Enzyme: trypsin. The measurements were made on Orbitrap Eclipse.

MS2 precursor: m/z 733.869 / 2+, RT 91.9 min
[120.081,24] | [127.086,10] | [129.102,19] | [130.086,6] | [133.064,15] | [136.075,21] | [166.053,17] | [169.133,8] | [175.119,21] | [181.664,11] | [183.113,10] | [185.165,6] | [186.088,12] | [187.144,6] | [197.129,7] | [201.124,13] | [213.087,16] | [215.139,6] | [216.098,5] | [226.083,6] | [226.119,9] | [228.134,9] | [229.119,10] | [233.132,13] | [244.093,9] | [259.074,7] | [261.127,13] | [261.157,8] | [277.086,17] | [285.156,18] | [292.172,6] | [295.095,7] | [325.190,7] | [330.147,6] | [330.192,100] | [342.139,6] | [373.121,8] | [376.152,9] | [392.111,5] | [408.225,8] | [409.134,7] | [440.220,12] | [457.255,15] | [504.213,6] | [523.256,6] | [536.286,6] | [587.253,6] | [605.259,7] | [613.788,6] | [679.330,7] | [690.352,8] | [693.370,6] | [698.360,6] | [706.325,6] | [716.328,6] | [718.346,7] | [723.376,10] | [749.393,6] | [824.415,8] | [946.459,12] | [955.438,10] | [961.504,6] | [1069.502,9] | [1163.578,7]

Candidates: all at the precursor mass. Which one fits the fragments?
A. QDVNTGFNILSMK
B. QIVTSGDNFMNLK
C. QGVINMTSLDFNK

The answer is QGVINMTSLDFNK, option C.

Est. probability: 99%
Fragment matches: y2 +NK = 261.157, y3 +F = 408.225, y4 +D = 523.256, y6 +SL = 723.376, y7 +T = 824.415, y9 +NM = 1069.502, b2 +QG = 186.088, b3 +V = 285.156, y1-H2O = 129.102, y1-NH3 = 130.086, immonium F = 120.081